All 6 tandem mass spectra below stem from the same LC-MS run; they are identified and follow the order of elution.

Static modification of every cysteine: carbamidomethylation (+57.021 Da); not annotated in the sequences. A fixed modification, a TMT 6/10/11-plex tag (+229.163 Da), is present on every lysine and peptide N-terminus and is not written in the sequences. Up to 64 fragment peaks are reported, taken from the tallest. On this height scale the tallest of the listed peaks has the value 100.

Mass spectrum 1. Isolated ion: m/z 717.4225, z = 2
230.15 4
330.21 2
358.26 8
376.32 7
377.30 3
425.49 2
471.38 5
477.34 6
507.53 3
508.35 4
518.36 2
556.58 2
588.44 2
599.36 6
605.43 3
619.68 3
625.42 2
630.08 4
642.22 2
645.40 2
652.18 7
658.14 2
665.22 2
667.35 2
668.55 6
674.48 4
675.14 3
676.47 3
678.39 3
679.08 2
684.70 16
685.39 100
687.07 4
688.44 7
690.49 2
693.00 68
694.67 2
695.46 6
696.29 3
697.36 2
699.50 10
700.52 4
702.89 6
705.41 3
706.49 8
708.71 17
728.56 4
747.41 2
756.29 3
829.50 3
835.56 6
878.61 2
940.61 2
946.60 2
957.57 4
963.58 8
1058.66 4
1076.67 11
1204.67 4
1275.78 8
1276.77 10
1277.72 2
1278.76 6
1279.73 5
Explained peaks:
  376.32 y1 +K
  477.34 y2 +T
  605.43 y3 +Q
  706.49 y4 +T
  835.56 y5 +E
  963.58 y6 +Q
  1076.67 y7 +L
  358.26 b1 +Q
  471.38 b2 +L
  599.36 b3 +Q
  728.56 b4 +E
  829.50 b5 +T
  957.57 b6 +Q
  588.44 y3-NH3
  688.44 y4-H2O
  946.60 y6-NH3
  330.21 a1
  708.71 prec-H2O++
Best candidate: QLQETQTK 0.99
Protein match: Kinesin-like protein KIF15 (KIF15, Q9NS87) | Residues whose order the peaks leave open: none

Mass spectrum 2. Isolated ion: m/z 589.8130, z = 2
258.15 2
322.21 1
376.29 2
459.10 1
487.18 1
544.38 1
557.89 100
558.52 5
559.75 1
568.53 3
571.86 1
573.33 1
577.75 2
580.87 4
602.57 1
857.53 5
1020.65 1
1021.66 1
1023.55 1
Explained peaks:
  322.21 y2 +M(+15.99)R
  857.53 b6
  580.87 prec-H2O++
Best candidate: WAGLAEM(+15.99)R 0.90
Protein match: Ubiquitin thioesterase otulin (OTULIN, Q96BN8) | Residues whose order the peaks leave open: W1-E6, M7-R8

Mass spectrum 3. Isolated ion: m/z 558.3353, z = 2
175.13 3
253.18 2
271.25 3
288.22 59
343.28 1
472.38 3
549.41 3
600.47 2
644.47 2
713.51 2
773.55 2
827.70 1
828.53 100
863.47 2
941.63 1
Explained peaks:
  175.13 y1 +R
  288.22 y2 +I
  343.28 b1 +I
  472.38 b2 +E
  600.47 b4 +GA
  713.51 b5 +I
  828.53 b6 +D
  941.63 b7 +I
  271.25 y2-NH3
  549.41 prec-H2O++
Best candidate: IEGAIDIR 0.99
Protein match: 1-phosphatidylinositol 4,5-bisphosphate phosphodiesterase gamma-1 (PLCG1, P19174) | Residues whose order the peaks leave open: G3-A4

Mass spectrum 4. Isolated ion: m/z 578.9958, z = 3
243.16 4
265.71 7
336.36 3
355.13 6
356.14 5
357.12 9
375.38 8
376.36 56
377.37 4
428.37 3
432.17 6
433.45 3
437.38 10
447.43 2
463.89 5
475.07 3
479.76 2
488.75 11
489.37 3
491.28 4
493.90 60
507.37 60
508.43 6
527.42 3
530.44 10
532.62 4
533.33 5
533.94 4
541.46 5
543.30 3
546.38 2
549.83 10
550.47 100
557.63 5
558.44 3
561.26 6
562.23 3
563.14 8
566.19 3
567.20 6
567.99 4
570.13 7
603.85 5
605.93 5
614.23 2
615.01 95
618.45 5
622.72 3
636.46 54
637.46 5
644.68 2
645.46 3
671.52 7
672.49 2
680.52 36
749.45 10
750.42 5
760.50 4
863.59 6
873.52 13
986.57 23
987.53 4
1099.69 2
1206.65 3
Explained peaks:
  376.36 y1 +K
  507.37 y2 +M
  636.46 y3 +E
  749.45 y4 +L
  543.30 b3 +EAL
  873.52 b6 +QSD
  437.38 b6++
  986.57 b7 +L
  493.90 b7++
  1099.69 b8 +L
  550.47 b8++
  615.01 b9++ +E
  680.52 b10++ +M
  618.45 y3-H2O
  605.93 b9-H2O++
  377.37 y1 iso1
  508.43 y2 iso1
  637.46 y3 iso1
  750.42 y4 iso1
  987.53 b7 iso1
Best candidate: EALQSDLLEMK 0.99
Protein match: GRIP and coiled-coil domain-containing protein 2 (GCC2, Q8IWJ2) | Residues whose order the peaks leave open: E1-L3, Q4-D6

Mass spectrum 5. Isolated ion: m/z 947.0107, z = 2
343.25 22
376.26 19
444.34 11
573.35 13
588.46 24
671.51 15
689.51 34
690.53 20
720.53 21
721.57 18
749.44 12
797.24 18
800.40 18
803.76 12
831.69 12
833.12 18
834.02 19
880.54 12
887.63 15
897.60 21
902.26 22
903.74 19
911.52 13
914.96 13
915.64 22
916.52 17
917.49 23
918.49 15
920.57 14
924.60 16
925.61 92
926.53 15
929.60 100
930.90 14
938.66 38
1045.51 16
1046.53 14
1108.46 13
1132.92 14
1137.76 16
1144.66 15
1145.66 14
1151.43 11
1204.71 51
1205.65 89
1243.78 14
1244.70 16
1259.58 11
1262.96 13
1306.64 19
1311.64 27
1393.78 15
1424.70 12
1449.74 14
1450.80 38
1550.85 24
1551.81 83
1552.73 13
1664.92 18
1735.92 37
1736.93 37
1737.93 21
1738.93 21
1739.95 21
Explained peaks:
  749.44 y6
  1204.71 y10
  1449.74 y13 +GST
  1550.85 y14 +T
  343.25 b1 +L
  444.34 b2 +T
  588.46 b4 +GS
  689.51 b5 +T
  917.49 b7 +PM
  1045.51 b8 +Q
  1144.66 b9 +V
  1243.78 b10 +V
  671.51 b5-H2O
  690.53 b5 iso1
  918.49 b7 iso1
Best candidate: LTGSTPMQVVTCLTR 0.99
Protein match: Nischarin (NISCH, Q9Y2I1) | Residues whose order the peaks leave open: G3-S4, P6-M7, T11-R15

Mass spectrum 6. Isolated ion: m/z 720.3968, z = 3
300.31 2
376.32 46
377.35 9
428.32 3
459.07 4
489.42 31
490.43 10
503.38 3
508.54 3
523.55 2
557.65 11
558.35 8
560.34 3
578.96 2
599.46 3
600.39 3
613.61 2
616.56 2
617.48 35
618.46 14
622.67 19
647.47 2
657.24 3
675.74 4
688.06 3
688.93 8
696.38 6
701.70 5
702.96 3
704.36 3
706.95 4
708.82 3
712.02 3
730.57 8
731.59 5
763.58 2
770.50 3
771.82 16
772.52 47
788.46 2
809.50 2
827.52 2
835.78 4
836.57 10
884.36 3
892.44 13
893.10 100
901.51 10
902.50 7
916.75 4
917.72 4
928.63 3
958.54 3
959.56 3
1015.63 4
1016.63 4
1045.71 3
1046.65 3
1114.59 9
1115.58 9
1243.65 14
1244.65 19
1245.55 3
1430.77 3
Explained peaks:
  376.32 y1 +K
  489.42 y2 +I
  617.48 y3 +Q
  730.57 y4 +L
  916.75 y5 +W
  1045.71 y6 +E
  523.55 y6++
  788.46 b5
  901.51 b6 +I
  958.54 b7 +G
  1015.63 b8 +G
  1114.59 b9 +V
  557.65 b9++
  1243.65 b10 +E
  622.67 b10++
  771.82 b12++ +WL
  599.46 y3-H2O
  770.50 b5-H2O
  377.35 y1 iso1
  490.43 y2 iso1
  618.46 y3 iso1
  731.59 y4 iso1
  902.50 b6 iso1
  1016.63 b8 iso1
Best candidate: EGEENIGGVEWLQIK 0.99
Protein match: General transcription factor 3C polypeptide 6 (GTF3C6, Q969F1) | Residues whose order the peaks leave open: E1-N5

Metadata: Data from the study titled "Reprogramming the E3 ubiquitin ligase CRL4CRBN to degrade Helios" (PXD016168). The sample comes from Homo sapiens. Sample details: run type: fraction series; strain: Jurkat; material: cells; health: T-cell acute lymphoblastic leukemia cell line; time: 4 hours; tmt channels: vehicle (DMSO) x3, ALV1 1 µM, ALV2 1 µM; fraction: 23. Protein digestion was performed with trypsin. The measurements used Orbitrap Fusion Lumos as the mass spectrometer and CID for fragmentation. The fragment scans are low resolution (about ±0.5 m/z).